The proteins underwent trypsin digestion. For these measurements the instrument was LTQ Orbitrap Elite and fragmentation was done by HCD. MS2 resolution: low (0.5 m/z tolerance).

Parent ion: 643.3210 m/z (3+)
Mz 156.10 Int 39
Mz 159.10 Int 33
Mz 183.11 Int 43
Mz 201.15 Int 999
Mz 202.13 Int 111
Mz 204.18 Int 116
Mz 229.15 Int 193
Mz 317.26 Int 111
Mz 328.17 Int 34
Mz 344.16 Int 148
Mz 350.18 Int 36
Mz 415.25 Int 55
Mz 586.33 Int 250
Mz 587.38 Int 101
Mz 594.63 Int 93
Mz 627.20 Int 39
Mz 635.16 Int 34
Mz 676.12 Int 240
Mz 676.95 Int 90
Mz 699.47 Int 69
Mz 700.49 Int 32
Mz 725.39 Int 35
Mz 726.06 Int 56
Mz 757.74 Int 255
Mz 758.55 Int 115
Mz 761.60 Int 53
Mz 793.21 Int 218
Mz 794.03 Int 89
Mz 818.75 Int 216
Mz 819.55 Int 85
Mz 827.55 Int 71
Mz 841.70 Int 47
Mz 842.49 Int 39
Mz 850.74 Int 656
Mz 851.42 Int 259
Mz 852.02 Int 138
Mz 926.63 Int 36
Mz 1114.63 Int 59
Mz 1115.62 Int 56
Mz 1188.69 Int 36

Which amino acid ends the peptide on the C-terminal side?
It is lysine (K).

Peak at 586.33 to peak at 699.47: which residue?
A gap of 113.14 fits leucine or isoleucine (L/I), residue mass 113.08.

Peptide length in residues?
Residue count: 17.

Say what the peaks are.
mz,ion
204.18,y(2) +GK
317.26,y(3) +I
159.10,y(3)++
586.33,y(6) +PGD
699.47,y(7) +L
350.18,y(7)++
827.55,y(8) +K
926.63,y(9) +V
594.63,y(11)++ +NM[+15.9949]
676.12,y(12)++ +Y
757.74,y(13)++ +Y
793.21,y(14)++ +A
850.74,y(15)++ +D
229.15,b(2) +DI
344.16,b(3) +D
415.25,b(4) +A
841.70,y(15)-H2O++
201.15,a(2)
587.38,y(6) iso1
700.49,y(7) iso1

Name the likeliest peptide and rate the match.
- DIDAYYNM[+15.9949]VKLPGDIGK, probability 0.99